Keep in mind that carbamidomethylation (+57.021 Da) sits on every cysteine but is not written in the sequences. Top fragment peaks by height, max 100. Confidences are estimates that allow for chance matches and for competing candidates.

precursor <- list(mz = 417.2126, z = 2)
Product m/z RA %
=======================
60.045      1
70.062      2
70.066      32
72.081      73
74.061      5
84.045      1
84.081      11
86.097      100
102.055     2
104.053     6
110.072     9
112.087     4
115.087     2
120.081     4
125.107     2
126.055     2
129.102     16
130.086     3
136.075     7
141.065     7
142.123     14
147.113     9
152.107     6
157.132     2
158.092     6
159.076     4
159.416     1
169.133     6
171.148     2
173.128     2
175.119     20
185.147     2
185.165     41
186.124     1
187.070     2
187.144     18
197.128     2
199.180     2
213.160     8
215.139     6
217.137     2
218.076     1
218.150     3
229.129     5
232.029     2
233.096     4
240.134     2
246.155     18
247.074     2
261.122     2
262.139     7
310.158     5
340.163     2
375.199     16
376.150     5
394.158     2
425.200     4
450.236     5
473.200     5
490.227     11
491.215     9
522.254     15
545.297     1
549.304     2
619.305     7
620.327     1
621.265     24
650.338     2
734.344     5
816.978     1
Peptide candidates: {"VLMDEAR": "99%"}
PTMs: none; Molecular formula: C34H60N10O12S; Calculated monoisotopic mass: 832.4113 Da; Mass error: -0.8 ppm; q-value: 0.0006; Source protein: Pyridoxine 5'-phosphate synthase (pdxJ, A0A1I7N1T0); Location: 255-261; Order not fixed by the main ion series: none
Peak annotations: 86.097 is L/I immonium, 72.081 is V immonium, 185.165 is a(2), 621.265 is y(5), 175.119 is y(1), 246.155 is y(2), 375.199 is y(3), 490.227 is y(4), 213.160 is b(2), 104.053 is M immonium, 158.092 is y(1)-17, 473.200 is y(4)-17, 229.129 is y(2)-17, 734.344 is y(6), 112.087 is R-17 immonium, 102.055 is E immonium, 247.074 is int(MD), 84.045 is E-18 immonium

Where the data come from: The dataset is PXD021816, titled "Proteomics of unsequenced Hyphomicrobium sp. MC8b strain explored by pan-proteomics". Sample source (organism): Hyphomicrobium sp. MC8b. Enzyme used for proteolysis: trypsin. Instrument of acquisition: Q Exactive HF.